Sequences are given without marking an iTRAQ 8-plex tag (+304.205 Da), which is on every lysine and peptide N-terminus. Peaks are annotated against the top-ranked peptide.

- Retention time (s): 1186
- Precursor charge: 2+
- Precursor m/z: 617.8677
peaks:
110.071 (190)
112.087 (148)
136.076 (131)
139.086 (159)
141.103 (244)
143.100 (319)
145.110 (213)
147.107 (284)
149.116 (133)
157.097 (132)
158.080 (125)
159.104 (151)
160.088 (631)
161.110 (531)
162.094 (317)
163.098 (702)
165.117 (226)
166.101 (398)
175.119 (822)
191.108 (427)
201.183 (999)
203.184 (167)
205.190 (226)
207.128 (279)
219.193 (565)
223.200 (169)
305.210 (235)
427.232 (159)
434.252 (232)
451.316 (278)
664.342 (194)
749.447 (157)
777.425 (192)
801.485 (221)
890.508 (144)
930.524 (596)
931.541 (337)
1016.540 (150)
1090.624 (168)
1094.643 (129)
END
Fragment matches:
y1	175.12
y7	801.49
b1	434.25
b3	664.34
b4	777.43
b5	890.51
imm R-NH3	112.09
tag ion	305.21
Proposed sequence: ETEILVAR, almost certain, 99%
Chemical formula: C47[13C]7H95N14[15N]O17; Precursor error: -2.2 ppm; Share of listed intensity explained: 18%; Bond coverage: 5 of 7; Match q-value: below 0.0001; Protein: Brevican (A0A3Q1FNC1); Position in protein: 92-99; Measured neutral mass: 1233.721 Da

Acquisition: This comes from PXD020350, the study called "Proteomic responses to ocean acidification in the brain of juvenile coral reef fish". Material from Acanthochromis polyacanthus was analysed. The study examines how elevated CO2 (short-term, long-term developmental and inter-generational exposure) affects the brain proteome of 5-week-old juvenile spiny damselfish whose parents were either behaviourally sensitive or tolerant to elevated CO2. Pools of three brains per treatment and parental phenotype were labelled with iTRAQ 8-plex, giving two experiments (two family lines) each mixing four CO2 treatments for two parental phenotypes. Protease: trypsin. Acquired on Q Exactive HF.